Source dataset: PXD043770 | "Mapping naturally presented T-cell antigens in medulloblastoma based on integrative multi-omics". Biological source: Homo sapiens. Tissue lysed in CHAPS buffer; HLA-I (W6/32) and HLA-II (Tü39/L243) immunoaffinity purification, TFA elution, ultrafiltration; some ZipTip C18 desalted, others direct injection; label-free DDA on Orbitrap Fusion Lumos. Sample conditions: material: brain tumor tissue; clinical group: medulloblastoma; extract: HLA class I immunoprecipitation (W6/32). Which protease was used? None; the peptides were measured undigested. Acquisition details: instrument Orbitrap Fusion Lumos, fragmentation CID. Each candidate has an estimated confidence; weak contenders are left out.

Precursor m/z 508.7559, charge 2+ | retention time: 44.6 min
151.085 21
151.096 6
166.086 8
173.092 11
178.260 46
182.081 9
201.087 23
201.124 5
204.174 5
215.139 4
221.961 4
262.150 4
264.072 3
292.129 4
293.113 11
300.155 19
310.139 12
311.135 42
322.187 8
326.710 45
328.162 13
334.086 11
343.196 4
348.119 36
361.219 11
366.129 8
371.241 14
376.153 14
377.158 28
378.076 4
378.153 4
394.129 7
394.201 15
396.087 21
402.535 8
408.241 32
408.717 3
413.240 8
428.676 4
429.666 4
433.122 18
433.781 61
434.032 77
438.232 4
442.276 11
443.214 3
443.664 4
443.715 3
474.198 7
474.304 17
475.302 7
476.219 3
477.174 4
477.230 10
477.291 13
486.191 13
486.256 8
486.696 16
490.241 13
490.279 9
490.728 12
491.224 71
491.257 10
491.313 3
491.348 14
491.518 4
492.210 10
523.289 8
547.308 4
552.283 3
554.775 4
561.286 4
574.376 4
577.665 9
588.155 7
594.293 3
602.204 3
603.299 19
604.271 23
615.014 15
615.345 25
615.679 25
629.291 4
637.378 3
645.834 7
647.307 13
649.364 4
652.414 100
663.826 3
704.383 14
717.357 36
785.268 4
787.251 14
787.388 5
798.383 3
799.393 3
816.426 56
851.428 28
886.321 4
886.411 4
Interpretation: AEVIVHSDF (confidence 0.99)
Formula: C46H69N11O15; Theoretical neutral mass: 1015.4975 Da; Mass error: -0.2 ppm; Bonds covered: 5 of 8; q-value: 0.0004; Source protein: Immunoglobulin superfamily DCC subclass member 4 (IGDCC4, Q8TDY8); Position in protein: 1131-1139; Residues the ladder does not order: A1-E2, V5-H6, S7-D8
Fragment annotation: y1 166.086; y5 604.271; y6 717.357; y7 816.426; y7^2 408.717; b2 201.087; b3 300.155; b4 413.240; b6 649.364; b8 851.428; a2 173.092